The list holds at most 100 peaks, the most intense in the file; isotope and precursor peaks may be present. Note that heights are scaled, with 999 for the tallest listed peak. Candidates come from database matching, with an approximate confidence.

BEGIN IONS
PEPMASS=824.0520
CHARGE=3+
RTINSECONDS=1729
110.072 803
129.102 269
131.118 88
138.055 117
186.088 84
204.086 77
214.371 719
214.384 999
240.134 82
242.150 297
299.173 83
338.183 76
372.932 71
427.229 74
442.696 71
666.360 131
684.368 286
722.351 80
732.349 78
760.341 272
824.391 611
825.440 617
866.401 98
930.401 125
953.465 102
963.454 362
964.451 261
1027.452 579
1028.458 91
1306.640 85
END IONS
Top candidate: LQGQKEPGDQGPAHPPGADM(+15.99)SHSL (prob. 90%)
Modifications: oxidation on M20; Bond coverage: 8 of 23; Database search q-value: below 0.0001
Fragment matches:
110.072 → imm(H)
186.088 → int(QG)
242.150 → b2
299.173 → b3
338.183 → y3-H2O
427.229 → b4
666.360 → b6-H2O
684.368 → b6
722.351 → b14^2
866.401 → y9-CH4SO
930.401 → y9
953.465 → b9
963.454 → y10-CH4SO
964.451 → y10-CH4SO+i
1027.452 → y10
1028.458 → y10+i
1306.640 → b13

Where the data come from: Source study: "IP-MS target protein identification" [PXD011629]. Recorded for this sample: material: SDS-PAGE gel band of immunoprecipitate; treatment: immunoprecipitation with monoclonal antibody; extract: antibody pull-down, in-gel digest. Digest: trypsin. Method used for fragmentation: HCD.